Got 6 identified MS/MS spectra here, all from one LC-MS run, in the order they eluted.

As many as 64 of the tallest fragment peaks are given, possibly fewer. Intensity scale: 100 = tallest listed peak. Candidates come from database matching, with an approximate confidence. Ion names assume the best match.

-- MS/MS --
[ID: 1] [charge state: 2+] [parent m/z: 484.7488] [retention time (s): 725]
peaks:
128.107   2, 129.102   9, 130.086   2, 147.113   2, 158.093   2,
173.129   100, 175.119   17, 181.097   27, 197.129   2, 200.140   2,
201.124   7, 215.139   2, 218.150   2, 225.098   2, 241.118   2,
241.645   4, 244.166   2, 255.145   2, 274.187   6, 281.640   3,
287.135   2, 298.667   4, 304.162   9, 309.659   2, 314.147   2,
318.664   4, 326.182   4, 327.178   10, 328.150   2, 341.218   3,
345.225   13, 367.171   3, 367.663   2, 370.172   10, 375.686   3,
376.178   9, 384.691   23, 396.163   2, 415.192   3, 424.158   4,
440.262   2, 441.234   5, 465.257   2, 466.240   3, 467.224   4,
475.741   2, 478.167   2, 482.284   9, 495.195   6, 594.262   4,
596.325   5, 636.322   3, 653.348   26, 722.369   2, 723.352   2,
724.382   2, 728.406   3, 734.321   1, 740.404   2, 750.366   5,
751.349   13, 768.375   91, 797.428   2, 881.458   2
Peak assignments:
175.119 → y(1)
274.187 → y(2)
345.225 → y(3)
482.284 → y(4)
241.645 → y(4)^2
596.325 → y(5)
298.667 → y(5)^2
653.348 → y(6)
327.178 → y(6)^2
768.375 → y(7)
384.691 → y(7)^2
881.458 → y(8)
441.234 → y(8)^2
201.124 → b(2)
158.093 → y(1)-NH3
465.257 → y(4)-NH3
636.322 → y(6)-NH3
318.664 → y(6)-NH3^2
751.349 → y(7)-NH3
376.178 → y(7)-NH3^2
173.129 → a(2)
475.741 → precursor-H2O^2
424.158 → int. N(+0.98)GNH
Sequence: SLN(+0.98)GNHAVR
Confidence in the match: very high

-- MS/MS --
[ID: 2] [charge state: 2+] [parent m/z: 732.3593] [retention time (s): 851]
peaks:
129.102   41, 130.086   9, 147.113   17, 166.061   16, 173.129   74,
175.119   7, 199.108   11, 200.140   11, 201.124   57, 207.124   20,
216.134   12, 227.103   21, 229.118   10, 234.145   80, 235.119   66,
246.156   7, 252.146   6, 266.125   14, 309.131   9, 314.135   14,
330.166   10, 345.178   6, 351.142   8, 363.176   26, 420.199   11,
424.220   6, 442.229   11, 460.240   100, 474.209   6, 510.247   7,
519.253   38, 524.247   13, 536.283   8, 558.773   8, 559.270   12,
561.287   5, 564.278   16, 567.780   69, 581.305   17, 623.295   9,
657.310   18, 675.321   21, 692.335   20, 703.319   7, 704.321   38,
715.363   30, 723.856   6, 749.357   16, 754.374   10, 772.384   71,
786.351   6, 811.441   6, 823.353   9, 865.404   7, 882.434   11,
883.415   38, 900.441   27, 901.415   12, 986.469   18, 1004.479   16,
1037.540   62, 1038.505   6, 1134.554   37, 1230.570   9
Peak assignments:
147.113 → y(1)
234.145 → y(2)
460.240 → y(4)
561.287 → y(5)
715.363 → y(7)
772.384 → y(8)
900.441 → y(9)
519.253 → y(10)^2
1134.554 → y(11)
567.780 → y(11)^2
201.124 → b(2)
330.166 → b(3)
564.278 → b(5)
692.335 → b(6)
749.357 → b(7)
1004.479 → b(10)
1230.570 → b(12)
129.102 → y(1)-H2O
130.086 → y(1)-NH3
216.134 → y(2)-H2O
345.178 → y(3)-H2O
442.229 → y(4)-H2O
754.374 → y(8)-H2O
882.434 → y(9)-H2O
883.415 → y(9)-NH3
510.247 → y(10)-H2O^2
558.773 → y(11)-H2O^2
559.270 → y(11)-NH3^2
623.295 → y(12)-H2O^2
986.469 → b(10)-H2O
173.129 → a(2)
536.283 → a(5)
199.108 → int. TP
207.124 → int. PH-CO
227.103 → int. EP
235.119 → int. PH
266.125 → int. HQ
314.135 → int. PES
363.176 → int. PHQ
420.199 → int. PHQG
Sequence: SLEPHQGPGTPESK
Confidence in the match: very high

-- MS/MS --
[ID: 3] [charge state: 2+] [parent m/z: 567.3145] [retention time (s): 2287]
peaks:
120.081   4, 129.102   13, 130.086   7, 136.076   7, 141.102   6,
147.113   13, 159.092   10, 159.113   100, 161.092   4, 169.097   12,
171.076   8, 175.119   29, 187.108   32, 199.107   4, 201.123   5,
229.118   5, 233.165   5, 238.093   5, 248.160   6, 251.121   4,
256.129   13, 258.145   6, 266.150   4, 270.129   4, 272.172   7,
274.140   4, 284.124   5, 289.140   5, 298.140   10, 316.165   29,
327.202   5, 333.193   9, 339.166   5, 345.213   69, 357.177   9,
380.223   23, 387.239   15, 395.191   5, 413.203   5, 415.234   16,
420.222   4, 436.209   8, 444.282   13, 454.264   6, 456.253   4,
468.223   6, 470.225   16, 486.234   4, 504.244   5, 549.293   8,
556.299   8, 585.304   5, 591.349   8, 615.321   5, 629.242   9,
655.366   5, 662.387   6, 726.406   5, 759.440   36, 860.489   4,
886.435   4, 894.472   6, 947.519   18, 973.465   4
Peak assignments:
147.113 → y(1)
248.160 → y(2)
345.213 → y(3)
444.282 → y(4)
591.349 → y(5)
662.387 → y(6)
759.440 → y(7)
380.223 → y(7)^2
860.489 → y(8)
947.519 → y(9)
187.108 → b(2)
274.140 → b(3)
129.102 → y(1)-H2O
130.086 → y(1)-NH3
327.202 → y(3)-H2O
169.097 → b(2)-H2O
256.129 → b(3)-H2O
357.177 → b(4)-H2O
159.113 → a(2)
199.107 → int. TP
316.165 → int. PAF
415.234 → int. PAFV
120.081 → imm F
Sequence: SVSTPAFVPTK
Confidence in the match: very high

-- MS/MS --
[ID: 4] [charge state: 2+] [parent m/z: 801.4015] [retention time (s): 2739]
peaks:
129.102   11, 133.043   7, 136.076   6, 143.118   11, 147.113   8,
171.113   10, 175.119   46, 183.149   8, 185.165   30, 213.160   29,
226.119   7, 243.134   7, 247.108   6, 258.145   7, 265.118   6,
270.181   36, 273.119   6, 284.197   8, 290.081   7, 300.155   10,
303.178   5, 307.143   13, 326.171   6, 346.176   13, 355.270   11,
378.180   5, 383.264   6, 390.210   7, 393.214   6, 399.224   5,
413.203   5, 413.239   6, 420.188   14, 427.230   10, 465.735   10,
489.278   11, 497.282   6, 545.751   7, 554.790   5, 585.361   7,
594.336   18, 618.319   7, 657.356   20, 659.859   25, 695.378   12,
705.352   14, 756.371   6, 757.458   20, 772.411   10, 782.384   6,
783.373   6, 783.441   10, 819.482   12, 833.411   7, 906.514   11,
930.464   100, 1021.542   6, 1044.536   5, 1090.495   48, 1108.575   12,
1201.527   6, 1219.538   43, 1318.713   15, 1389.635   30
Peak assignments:
175.119 → y(1)
303.178 → y(3)
390.210 → y(4)
489.278 → y(5)
618.319 → y(6)
705.352 → y(7)
833.411 → y(8)
930.464 → y(9)
465.735 → y(9)^2
1090.495 → y(10)
545.751 → y(10)^2
1219.538 → y(11)
1389.635 → y(13)
213.160 → b(2)
270.181 → b(3)
383.264 → b(4)
1201.527 → y(11)-H2O
185.165 → a(2)
355.270 → a(4)
143.118 → int. LG-CO
171.113 → int. LG
226.119 → int. PQ
243.134 → int. LE
284.197 → int. LGL
290.081 → int. EC(+57.02)
300.155 → int. GLE
413.239 → int. LGLE
133.043 → imm C(cam)
Sequence: VLGLEC(+57.02)PQSEVSGAR
Confidence in the match: very high

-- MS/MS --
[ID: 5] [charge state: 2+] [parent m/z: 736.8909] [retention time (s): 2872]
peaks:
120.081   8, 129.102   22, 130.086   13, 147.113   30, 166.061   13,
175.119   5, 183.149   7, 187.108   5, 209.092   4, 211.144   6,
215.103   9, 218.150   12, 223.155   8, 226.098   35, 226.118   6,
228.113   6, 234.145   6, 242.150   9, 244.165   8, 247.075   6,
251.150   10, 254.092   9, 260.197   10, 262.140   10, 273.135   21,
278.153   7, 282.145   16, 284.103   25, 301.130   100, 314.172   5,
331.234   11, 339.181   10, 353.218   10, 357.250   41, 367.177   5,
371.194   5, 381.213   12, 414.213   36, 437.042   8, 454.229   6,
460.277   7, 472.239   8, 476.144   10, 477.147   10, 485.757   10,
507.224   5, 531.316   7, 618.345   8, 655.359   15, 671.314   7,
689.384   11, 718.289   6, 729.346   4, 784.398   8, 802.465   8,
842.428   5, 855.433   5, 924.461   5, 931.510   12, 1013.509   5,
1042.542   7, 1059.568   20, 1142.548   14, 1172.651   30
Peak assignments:
147.113 → y(1)
218.150 → y(2)
331.234 → y(3)
460.277 → y(4)
531.316 → y(5)
618.345 → y(6)
689.384 → y(7)
802.465 → y(8)
931.510 → y(9)
1059.568 → y(10)
1172.651 → y(11)
655.359 → y(12)^2
301.130 → b(2)
414.213 → b(3)
671.314 → b(5)
784.398 → b(6)
855.433 → b(7)
1013.509 → b(9)
1142.548 → b(10)
129.102 → y(1)-H2O
130.086 → y(1)-NH3
1042.542 → y(10)-NH3
924.461 → b(8)-H2O
273.135 → a(2)
223.155 → int. HL-CO
242.150 → int. LQ
251.150 → int. HL
314.172 → int. ELA
371.194 → int. LQE
Sequence: YHLQELASAELAK
Confidence in the match: very high

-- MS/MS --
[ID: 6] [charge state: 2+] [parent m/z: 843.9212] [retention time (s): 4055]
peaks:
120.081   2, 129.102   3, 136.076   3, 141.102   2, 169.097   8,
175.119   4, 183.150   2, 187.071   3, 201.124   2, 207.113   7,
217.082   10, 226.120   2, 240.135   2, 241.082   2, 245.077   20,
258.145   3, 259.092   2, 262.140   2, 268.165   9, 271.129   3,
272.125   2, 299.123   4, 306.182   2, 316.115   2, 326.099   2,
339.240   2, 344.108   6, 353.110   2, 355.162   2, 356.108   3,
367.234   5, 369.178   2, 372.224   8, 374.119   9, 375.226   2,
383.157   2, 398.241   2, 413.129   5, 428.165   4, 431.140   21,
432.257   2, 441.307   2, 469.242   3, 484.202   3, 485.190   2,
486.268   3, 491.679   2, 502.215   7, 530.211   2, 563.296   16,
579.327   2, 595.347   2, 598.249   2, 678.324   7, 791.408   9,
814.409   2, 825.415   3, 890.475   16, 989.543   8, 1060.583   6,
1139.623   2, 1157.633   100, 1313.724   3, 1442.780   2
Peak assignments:
175.119 → y(1)
432.257 → y(4)
563.296 → y(5)
678.324 → y(6)
791.408 → y(7)
890.475 → y(8)
989.543 → y(9)
1060.583 → y(10)
1157.633 → y(11)
579.327 → y(11)^2
1313.724 → y(13)
245.077 → b(2)
374.119 → b(3)
431.140 → b(4)
530.211 → b(5)
486.268 → y(9)-H2O^2
1139.623 → y(11)-H2O
356.108 → b(3)-H2O
413.129 → b(4)-H2O
217.082 → a(2)
502.215 → a(5)
141.102 → int. PA-CO
169.097 → int. PA
187.071 → int. EG
240.135 → int. SGL-H2O
241.082 → int. EE-H2O
258.145 → int. SGL
259.092 → int. EE
268.165 → int. VPA
316.115 → int. EEG
367.234 → int. VPAV
595.347 → int. PAVVID
Sequence: DEEGVPAVVIDMSGLR
Confidence in the match: very high

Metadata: The material is from Homo sapiens. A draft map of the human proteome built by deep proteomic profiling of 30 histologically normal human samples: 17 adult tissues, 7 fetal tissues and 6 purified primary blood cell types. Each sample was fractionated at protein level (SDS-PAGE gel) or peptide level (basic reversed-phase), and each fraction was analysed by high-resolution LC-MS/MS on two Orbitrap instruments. Conditions of this sample: clinical group: histologically normal; time: adult; material: CD4+ T cells; extract: basic reversed-phase peptide fractionation; method: basic reversed-phase fractionation, LTQ Orbitrap Elite; fraction: 08. Fragmented by HCD.